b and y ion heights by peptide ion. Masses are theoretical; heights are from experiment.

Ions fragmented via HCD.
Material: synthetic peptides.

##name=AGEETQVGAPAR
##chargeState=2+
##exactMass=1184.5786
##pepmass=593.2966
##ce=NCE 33
m/e	Intensity	Annotation
129.066	0.16	b(2)
175.119	0.16	y(1)
258.108	0.17	b(3)
343.209	0.37	y(3)
387.151	0.10	b(4)
400.225	0.07	y(8)^2+
414.246	0.12	y(4)
471.267	1.00	y(5)
488.199	0.07	b(5)
557.778	0.03	y(11)^2+
570.336	0.60	y(6)
616.257	0.09	b(6)
698.394	0.33	y(7)
715.326	0.13	b(7)
799.442	0.36	y(8)
928.485	0.16	y(9)

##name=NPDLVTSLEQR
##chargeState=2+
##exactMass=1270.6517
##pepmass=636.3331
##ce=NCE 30
m/e	Intensity	Annotation
175.119	0.50	y(1)
212.103	0.40	b(2)
303.178	0.18	y(2)
327.130	0.14	b(3)
432.220	0.14	y(3)
440.214	0.42	b(4)
539.282	0.25	b(5)
545.304	0.24	y(4)
579.312	0.44	y(10)^2+
632.336	0.45	y(5)
733.384	1.00	y(6)
832.452	0.62	y(7)
840.446	0.14	b(8)
945.536	0.20	y(8)
1060.563	0.15	y(9)

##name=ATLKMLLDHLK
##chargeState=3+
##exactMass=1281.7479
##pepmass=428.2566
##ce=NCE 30
m/e	Intensity	Annotation
147.113	0.24	y(1)
173.092	0.29	b(2)
199.132	0.10	y(3)^2+
256.645	0.06	y(4)^2+
260.197	0.25	y(2)
286.176	0.01	b(3)
313.187	0.10	y(5)^2+
369.729	0.02	y(6)^2+
397.256	0.51	y(3)
414.271	0.14	b(4)
435.249	0.07	y(7)^2+
499.297	0.62	y(8)^2+
512.283	0.78	y(4)
512.286	0.78	b(9)^2+
545.312	0.35	b(5)
555.839	0.29	y(9)^2+
568.828	0.01	b(10)^2+
606.363	0.31	y(10)^2+
625.367	0.68	y(5)
658.396	0.29	b(6)
738.451	0.54	y(6)
771.480	0.01	b(7)
869.491	1.00	y(7)
886.507	0.05	b(8)
997.586	0.19	y(8)

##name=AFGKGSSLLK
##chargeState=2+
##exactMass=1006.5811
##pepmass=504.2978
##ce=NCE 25
m/e	Intensity	Annotation
147.113	0.42	y(1)
219.113	0.28	b(2)
260.197	0.15	y(2)
276.134	0.05	b(3)
366.734	0.08	y(7)^2+
373.281	0.02	y(3)
395.245	0.95	y(8)^2+
404.229	0.05	b(4)
461.251	0.02	b(5)
468.779	0.71	y(9)^2+
548.283	0.03	b(6)
604.366	0.72	y(6)
635.315	0.03	b(7)
732.461	0.11	y(7)
748.399	0.26	b(8)
789.483	1.00	y(8)
861.483	0.38	b(9)

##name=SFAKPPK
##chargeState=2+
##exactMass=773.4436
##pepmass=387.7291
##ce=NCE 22
m/e	Intensity	Annotation
147.113	0.08	y(1)
235.108	0.35	b(2)
244.166	0.03	y(2)
270.679	0.04	y(5)^2+
306.145	0.05	b(3)
314.676	0.01	b(6)^2+
341.218	0.54	y(3)
344.213	0.23	y(6)^2+
434.240	0.03	b(4)
469.313	0.14	y(4)
531.293	0.03	b(5)
540.350	1.00	y(5)
628.345	0.05	b(6)
687.419	0.03	y(6)

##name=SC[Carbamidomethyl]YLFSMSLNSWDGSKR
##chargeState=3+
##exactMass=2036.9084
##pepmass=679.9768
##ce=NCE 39
m/e	Intensity	Annotation
175.119	0.98	y(1)
248.070	0.99	b(2)
411.133	0.34	b(3)
447.267	1.00	y(4)
524.217	0.08	b(4)
562.294	0.35	y(5)
575.286	0.07	y(10)^2+
748.374	0.31	y(6)
835.406	0.47	y(7)
932.406	0.17	b(16)^2+
949.449	0.67	y(8)
1062.533	0.25	y(9)
1149.565	0.45	y(10)
1280.605	0.15	y(11)
1367.637	0.22	y(12)

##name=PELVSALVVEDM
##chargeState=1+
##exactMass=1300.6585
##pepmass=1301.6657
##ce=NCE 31
m/e	Intensity	Annotation
227.103	0.34	b(2)
340.187	1.00	b(3)
439.255	0.58	b(4)
597.324	0.46	b(6)
710.408	0.81	b(7)
809.477	0.27	b(8)

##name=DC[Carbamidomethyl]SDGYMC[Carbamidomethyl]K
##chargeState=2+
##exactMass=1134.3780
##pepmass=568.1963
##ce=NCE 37
m/e	Intensity	Annotation
147.113	0.16	y(1)
276.065	0.28	b(2)
307.143	1.00	y(2)
363.097	0.03	b(3)
438.184	0.48	y(3)
601.247	0.12	y(4)
658.269	0.38	y(5)
773.296	0.18	y(6)
860.328	0.46	y(7)

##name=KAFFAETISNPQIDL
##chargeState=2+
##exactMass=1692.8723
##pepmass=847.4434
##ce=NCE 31
m/e	Intensity	Annotation
132.102	0.08	y(1)
200.139	0.05	b(2)
247.129	0.29	y(2)
347.208	0.12	b(3)
360.213	0.13	y(3)
398.205	0.04	b(7)^2+
454.747	0.04	b(8)^2+
488.271	0.02	y(4)
494.276	0.16	b(4)
498.263	0.03	b(9)^2+
555.285	0.06	b(10)^2+
565.313	0.19	b(5)
585.324	0.73	y(5)
603.811	0.27	b(11)^2+
667.841	0.04	b(12)^2+
694.356	0.27	b(6)
699.367	0.05	y(6)
724.383	0.05	b(13)^2+
795.404	0.29	b(7)
908.488	0.44	b(8)
995.520	0.28	b(9)
1109.563	1.00	b(10)
1206.615	0.02	b(11)
1334.674	0.22	b(12)